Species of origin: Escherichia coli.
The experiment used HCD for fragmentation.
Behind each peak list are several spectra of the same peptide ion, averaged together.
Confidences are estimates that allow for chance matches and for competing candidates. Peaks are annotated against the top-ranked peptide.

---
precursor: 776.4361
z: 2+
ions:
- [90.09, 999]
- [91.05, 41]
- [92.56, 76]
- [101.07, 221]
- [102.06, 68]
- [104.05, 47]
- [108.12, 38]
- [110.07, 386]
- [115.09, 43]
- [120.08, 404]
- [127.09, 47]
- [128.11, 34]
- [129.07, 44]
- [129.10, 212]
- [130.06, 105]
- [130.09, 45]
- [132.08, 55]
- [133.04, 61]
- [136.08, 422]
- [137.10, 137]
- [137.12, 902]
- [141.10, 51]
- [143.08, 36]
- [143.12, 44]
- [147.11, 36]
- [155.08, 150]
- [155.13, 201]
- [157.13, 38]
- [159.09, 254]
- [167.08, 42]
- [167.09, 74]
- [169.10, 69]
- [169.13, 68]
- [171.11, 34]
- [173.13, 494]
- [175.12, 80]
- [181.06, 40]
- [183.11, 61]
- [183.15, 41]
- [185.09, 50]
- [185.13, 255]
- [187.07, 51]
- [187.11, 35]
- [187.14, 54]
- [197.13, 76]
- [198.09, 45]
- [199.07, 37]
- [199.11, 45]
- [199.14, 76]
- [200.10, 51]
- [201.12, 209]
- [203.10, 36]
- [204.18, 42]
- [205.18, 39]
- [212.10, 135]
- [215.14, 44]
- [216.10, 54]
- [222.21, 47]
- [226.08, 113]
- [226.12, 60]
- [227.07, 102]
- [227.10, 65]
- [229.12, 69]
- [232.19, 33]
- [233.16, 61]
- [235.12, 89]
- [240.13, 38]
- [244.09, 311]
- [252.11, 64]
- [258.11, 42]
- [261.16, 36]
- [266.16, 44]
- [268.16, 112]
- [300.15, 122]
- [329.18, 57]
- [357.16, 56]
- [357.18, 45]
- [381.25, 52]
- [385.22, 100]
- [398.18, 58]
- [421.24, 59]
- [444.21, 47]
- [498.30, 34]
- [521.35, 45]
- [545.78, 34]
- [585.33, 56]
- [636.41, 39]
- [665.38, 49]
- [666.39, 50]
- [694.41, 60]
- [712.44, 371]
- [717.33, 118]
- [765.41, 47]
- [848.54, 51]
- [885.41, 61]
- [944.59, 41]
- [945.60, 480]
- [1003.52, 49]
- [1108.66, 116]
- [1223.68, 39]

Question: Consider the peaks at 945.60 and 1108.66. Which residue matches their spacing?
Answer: Difference 163.06, in line with tyrosine (Y) (residue mass 163.06).

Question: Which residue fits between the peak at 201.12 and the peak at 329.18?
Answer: That is a gap of 128.06, so it matches glutamine (Q) (residue mass 128.06).

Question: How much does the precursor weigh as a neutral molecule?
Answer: 1550.858 Da = 2 × (m/z − 1.00728).

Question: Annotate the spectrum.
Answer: y1 at 185.13; y6 at 712.44; y7 at 848.54; y8 at 945.60; y9 at 1108.66; y10 at 1223.68; b2 at 201.12; b3 at 329.18; b4 at 444.21; b2-H2O at 183.11; a2 at 173.13; int(PGI) at 268.16; int(IQD) at 357.18; int(PGIL) at 381.25; Q immonium at 101.07; F immonium at 120.08; Y immonium at 136.08

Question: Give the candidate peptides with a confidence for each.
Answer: SIQDYPK[Label:13C(6)15N(2)]PGILFR[Label:13C(6)15N(4)], 0.99